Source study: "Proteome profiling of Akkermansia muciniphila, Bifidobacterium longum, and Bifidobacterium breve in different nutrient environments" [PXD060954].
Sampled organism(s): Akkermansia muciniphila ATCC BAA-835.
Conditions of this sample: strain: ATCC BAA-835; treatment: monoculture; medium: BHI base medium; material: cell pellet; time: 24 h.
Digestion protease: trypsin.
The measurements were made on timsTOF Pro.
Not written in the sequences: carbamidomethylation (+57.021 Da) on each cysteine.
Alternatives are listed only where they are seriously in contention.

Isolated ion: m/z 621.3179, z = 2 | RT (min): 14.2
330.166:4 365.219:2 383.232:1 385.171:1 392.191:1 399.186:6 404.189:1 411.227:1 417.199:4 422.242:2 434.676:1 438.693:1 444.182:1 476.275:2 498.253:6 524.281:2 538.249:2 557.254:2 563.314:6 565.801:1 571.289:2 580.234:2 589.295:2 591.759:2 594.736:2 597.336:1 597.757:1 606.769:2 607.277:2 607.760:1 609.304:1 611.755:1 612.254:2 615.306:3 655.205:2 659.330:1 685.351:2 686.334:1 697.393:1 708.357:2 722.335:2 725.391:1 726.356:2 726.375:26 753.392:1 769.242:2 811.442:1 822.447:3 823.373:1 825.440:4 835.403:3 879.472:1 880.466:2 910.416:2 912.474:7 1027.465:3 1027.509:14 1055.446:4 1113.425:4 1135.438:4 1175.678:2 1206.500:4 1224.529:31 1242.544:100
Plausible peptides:
1) TIDSVYSTSLR - 0.99
PTMs: none
Calculated monoisotopic mass: 1240.6299 Da
Precursor error: -7.0 ppm
Protein's organism: Akkermansia muciniphila
Order taken from the database: T1-I2, T8-R11
Fragment annotation:
330.166  b3
399.186  b4-18
417.199  b4
476.275  y4
498.253  b5-18
563.314  y5
708.357  y6-18
726.375  y6
825.440  y7
912.474  y8
1027.509  y9